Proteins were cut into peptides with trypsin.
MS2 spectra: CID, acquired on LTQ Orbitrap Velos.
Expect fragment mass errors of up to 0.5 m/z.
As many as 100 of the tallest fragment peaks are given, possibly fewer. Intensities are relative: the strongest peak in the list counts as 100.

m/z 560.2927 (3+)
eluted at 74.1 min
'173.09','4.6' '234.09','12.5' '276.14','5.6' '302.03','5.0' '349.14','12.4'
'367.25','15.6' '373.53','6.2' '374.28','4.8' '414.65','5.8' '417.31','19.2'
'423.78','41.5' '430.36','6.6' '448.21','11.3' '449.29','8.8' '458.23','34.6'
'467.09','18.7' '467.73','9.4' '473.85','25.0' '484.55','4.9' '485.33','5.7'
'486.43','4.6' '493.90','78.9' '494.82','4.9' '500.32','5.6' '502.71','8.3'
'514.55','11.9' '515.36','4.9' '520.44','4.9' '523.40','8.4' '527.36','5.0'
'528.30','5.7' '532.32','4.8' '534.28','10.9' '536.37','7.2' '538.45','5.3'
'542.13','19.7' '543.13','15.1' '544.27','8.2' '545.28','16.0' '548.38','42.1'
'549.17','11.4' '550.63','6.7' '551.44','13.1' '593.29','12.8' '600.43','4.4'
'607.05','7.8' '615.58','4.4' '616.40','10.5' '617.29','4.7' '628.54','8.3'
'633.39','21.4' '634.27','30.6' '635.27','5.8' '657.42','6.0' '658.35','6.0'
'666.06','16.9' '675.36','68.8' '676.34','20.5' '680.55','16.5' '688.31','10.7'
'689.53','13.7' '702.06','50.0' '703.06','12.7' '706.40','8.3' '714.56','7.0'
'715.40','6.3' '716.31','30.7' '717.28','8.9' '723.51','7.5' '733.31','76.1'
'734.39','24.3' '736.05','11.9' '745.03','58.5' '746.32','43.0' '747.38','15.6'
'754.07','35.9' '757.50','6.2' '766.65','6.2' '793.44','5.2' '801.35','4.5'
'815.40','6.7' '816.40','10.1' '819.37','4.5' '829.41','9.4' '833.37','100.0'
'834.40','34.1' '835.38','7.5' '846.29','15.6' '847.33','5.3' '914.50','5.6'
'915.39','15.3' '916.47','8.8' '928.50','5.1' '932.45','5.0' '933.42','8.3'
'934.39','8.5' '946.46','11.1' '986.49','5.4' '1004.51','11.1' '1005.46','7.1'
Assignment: TAEFANVLSALNVDSK (prob. 0.99)
Modifications: none; Elemental formula: C73H119N19O26; Theoretical neutral mass: 1677.8574 Da; Precursor mass error: -0.7 ppm; Explained intensity: 58%; Cleavages seen: 10 of 15; Order not shown by the fragments: T1-A2, F4-N6, L11-N12, S15-K16
Marked peaks: b2 at 173.09; y2 at 234.09; b3 at 302.03; y3 at 349.14; y8^2 at 417.31; b8^2 at 423.78; y4 at 448.21; b9-H2O^2 at 458.23; b9^2 at 467.73; y9^2 at 473.85; b10-H2O^2 at 493.90; b10^2 at 502.71; y10^2 at 523.40; b6 at 634.27; b6+i at 635.27; b13^2 at 666.06; y6 at 675.36; y6+i at 676.34; y13^2 at 689.53; b7-NH3 at 716.31; b7-NH3+i at 717.28; b7 at 733.31; b7+i at 734.39; y7 at 746.32; y7+i at 747.38; y14^2 at 754.07; y8-H2O at 815.40; y8-NH3 at 816.40; y8 at 833.37; y8+i at 834.40; b9-H2O at 915.39; b9-H2O+i at 916.47; y9-H2O at 928.50; b9 at 933.42; y9 at 946.46; b10-H2O at 986.49; b10 at 1004.51; b10+i at 1005.46